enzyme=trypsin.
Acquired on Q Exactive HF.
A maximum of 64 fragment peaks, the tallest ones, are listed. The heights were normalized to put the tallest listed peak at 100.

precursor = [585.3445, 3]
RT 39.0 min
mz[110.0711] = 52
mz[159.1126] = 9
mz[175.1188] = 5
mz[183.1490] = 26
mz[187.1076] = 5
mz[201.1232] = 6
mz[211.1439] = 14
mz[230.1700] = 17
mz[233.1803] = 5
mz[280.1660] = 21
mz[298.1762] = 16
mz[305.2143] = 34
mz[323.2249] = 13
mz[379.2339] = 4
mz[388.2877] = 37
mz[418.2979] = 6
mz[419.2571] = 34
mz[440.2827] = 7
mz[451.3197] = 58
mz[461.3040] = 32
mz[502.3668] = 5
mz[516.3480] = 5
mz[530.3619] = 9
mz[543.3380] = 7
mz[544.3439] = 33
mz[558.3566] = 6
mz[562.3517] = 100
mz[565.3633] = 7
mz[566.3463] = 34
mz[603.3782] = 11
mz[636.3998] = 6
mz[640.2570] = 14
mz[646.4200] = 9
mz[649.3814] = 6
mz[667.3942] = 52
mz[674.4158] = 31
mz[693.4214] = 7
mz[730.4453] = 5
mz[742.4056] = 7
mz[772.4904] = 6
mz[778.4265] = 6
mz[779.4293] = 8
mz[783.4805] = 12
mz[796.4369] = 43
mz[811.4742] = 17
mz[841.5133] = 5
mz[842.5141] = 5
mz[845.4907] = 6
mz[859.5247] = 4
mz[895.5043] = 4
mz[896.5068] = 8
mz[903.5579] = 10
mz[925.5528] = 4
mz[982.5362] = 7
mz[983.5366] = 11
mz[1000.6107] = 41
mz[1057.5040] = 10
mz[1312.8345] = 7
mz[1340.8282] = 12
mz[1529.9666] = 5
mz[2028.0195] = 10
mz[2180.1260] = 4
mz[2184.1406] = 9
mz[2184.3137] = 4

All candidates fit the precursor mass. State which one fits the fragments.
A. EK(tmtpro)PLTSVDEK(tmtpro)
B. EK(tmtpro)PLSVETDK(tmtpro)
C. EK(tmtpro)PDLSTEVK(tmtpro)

B, sequence EK(tmtpro)PLSVETDK(tmtpro).

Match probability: 0.99
Fragment annotation: 451.3197 (y1+), 566.3463 (y2+), 667.3942 (y3+), 796.4369 (y4+), 895.5043 (y5+), 982.5362 (y6+), 562.3517 (b2+), 772.4904 (b4+), 859.5247 (b5+), 649.3814 (y3-H2O+), 778.4265 (y4-H2O+), 544.3439 (b2-H2O+), 841.5133 (b5-H2O+), 280.1660 (int(PLS-H2O)), 298.1762 (int(PLS)), 305.2143 (cleaved tag)